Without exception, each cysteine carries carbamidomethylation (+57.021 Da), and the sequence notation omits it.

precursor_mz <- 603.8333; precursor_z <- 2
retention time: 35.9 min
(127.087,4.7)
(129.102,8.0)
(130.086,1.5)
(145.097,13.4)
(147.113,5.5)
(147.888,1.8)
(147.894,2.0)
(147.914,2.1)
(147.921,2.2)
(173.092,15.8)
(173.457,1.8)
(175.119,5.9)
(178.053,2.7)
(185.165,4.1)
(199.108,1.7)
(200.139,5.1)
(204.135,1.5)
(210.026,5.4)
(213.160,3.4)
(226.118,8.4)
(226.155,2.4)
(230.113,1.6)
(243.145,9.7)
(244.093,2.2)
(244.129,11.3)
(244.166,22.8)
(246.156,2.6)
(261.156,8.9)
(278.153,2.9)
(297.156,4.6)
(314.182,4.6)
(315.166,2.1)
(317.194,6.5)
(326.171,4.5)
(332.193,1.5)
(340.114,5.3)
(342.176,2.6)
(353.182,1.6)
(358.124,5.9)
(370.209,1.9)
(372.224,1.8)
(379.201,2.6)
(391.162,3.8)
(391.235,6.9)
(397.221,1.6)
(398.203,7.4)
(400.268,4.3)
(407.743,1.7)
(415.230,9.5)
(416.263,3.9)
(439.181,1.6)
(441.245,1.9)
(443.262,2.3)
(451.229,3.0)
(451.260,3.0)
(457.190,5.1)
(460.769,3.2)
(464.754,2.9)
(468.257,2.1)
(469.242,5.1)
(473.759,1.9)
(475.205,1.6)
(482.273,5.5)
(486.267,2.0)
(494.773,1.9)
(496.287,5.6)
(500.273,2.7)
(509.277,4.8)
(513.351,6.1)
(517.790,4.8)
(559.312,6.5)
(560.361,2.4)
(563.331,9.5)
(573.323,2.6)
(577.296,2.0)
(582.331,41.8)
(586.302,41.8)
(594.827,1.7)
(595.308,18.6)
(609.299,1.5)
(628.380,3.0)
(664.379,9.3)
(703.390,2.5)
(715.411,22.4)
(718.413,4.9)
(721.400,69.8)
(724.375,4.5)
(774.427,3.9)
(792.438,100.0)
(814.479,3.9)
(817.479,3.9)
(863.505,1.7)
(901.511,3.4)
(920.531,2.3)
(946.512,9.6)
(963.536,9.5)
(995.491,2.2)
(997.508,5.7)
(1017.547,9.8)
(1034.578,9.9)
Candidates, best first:
#1 TAAK(carb)AGTFVAAR (90%)
Mods: carbamylation on K4; Chemical formula: C52H87N17O16; Calculated monoisotopic mass: 1205.6517 Da; Precursor mass error: +0.3 ppm; Share of listed intensity explained: 50%; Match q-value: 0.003; Species: Dehalococcoides mccartyi; Measured neutral mass: 1205.652 Da
Annotated peaks:
y1	175.119
y2	246.156
y3	317.194
y4	416.263
y5	563.331
y6	664.379
y7	721.400
y8	792.438
y9	963.536
y9 2+	482.273
y10	1034.578
y10 2+	517.790
b2	173.092
b3	244.129
b4	415.230
b5	486.267
y7-H2O	703.390
y8-H2O	774.427
y9-NH3	946.512
y9-NH3 2+	473.759
y10-NH3	1017.547
y10-NH3 2+	509.277
b3-H2O	226.118
b4-H2O	397.221
b4-NH3	398.203
b5-H2O	468.257
b5-NH3	469.242
a2	145.097
parent-H2O 2+	594.827
internal-AGT	230.113
internal-AK(carb)	243.145
internal-AAK(carb)	314.182

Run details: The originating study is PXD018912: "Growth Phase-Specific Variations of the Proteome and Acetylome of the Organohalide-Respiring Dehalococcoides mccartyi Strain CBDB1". Taxonomy: Dehalococcoides mccartyi CBDB1. The sample: strain: CBDB1; material: cells; medium: carbonate-buffered synthetic medium with acetate, hydrogen and 1,2,3-trichlorobenzene. Protein cleavage by trypsin.